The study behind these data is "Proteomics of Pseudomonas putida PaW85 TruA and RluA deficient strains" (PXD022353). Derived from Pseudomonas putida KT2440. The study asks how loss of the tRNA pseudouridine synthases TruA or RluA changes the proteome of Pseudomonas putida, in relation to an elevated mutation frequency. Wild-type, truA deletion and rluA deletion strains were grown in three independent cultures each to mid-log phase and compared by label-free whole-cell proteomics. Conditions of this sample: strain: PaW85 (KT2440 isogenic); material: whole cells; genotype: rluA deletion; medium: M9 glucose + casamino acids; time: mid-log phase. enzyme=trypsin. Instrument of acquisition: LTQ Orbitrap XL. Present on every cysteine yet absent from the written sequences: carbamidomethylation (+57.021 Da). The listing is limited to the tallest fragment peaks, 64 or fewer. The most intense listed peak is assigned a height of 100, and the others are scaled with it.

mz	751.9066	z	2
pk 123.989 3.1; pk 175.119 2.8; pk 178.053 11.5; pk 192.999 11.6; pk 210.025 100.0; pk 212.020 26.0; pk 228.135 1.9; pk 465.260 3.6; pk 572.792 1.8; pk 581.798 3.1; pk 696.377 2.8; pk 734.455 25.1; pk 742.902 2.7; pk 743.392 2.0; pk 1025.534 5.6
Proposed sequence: GGLLHTDLPTVHSR, 90%
Modifications: none
Monoisotopic mass: 1501.8001 Da
Share of listed intensity explained: 11%
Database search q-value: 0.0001
Protein match: Dihydroxy-acid dehydratase (ilvD, Q88CQ2)
Taxon: Pseudomonas putida
Order taken from the database: G1-L3, T6-L8, P9-S13
Ions assigned: y9 = 1025.534, y10^2 = 581.798, y1 = 175.119, y6 = 696.377, prec-H2O^2 = 742.902, prec-NH3^2 = 743.392, b3 = 228.135, y10-H2O^2 = 572.792